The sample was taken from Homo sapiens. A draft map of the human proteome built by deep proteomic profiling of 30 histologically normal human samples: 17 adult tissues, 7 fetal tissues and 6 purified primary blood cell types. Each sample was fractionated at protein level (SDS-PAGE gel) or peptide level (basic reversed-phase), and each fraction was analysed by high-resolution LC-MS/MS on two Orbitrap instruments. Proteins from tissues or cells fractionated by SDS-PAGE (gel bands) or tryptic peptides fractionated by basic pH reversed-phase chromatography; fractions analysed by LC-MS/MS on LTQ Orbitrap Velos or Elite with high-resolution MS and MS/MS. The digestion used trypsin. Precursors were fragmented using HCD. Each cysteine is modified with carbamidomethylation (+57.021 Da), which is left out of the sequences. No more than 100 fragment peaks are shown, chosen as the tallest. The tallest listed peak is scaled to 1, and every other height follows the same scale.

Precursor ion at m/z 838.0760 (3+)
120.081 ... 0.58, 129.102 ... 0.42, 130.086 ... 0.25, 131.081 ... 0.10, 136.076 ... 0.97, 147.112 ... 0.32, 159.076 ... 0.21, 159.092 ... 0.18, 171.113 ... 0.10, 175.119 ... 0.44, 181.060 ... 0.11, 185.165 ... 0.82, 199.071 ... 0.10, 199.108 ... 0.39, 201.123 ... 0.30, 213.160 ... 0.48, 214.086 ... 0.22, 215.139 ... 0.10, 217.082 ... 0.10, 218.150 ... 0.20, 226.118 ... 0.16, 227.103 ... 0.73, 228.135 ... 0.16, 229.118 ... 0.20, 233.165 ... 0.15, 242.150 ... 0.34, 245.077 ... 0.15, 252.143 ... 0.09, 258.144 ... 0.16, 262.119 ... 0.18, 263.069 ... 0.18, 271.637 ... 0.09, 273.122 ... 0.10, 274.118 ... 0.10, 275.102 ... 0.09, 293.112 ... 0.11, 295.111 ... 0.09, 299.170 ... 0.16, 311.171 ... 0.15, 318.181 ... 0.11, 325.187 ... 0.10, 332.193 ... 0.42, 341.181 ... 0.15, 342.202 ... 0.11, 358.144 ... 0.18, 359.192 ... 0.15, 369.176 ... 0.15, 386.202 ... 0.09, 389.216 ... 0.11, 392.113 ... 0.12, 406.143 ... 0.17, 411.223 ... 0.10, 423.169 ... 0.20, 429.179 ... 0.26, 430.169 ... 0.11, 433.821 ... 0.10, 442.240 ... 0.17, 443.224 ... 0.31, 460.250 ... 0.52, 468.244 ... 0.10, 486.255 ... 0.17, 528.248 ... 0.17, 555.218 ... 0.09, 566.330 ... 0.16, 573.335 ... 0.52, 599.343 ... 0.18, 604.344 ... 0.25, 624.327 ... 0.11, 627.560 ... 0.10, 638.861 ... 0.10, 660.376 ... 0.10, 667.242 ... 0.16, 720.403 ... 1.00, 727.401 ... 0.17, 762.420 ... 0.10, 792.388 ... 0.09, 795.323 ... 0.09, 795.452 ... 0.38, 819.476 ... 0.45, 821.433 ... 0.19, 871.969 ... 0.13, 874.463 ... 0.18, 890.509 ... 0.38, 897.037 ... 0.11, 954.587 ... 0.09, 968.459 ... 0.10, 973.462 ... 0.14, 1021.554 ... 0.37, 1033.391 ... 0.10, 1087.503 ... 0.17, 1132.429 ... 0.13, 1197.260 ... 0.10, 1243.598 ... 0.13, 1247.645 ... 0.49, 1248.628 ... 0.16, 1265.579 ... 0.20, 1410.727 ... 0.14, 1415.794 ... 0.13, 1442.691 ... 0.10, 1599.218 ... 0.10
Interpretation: LVESGIQFM[Oxidation]DEPEMAVFLQNAK
Estimated confidence: firm, 99%
Also possible: -
Molecular formula: C111H174N26O36S2; Theoretical neutral mass: 2511.2025 Da; Precursor mass error: +1.4 ppm; Share of listed intensity explained: 61%; Backbone bonds with an ion: 16 of 21; Protein match: Tripartite motif-containing protein 55 (TRIM55, Q9BYV6); Protein's organism: Homo sapiens; Observed mass: 2511.206 Da; Order not shown by the fragments: L1-V2, S4-G5, M9-E11, P12-E13
Marked peaks: 120.081 = immonium F, 129.102 = y1-H2O, 130.086 = y1-NH3, 147.112 = y1, 171.113 = internal GI, 185.165 = a2, 199.071 = internal ES-H2O, 199.108 = internal EP-CO, 201.123 = y2-NH3, 213.160 = b2, 217.082 = internal ES, 218.150 = y2, 227.103 = internal EP, 229.118 = internal VE, 242.150 = internal IQ, 245.077 = internal DE, 258.144 = internal SGI, 263.069 = internal M[Oxidation]D, 295.111 = internal FM[Oxidation], 299.170 = internal GIQ, 318.181 = internal AVF, 332.193 = y3, 342.202 = b3, 358.144 = internal PEM, 386.202 = internal SGIQ, 389.216 = internal IQF, 392.113 = internal M[Oxidation]DE, 411.223 = b4-H2O, 423.169 = internal QFM[Oxidation], 429.179 = internal PEMA, 442.240 = y4-H2O, 443.224 = y4-NH3, 460.250 = y4, 468.244 = b5-H2O, 486.255 = b5, 528.248 = internal PEMAV, 573.335 = y5, 599.343 = b6, 624.327 = y11^2, 720.403 = y6, 727.401 = b7, 819.476 = y7, 874.463 = b8, 890.509 = y8, 1021.554 = y9, 1247.645 = y11, 1265.579 = b11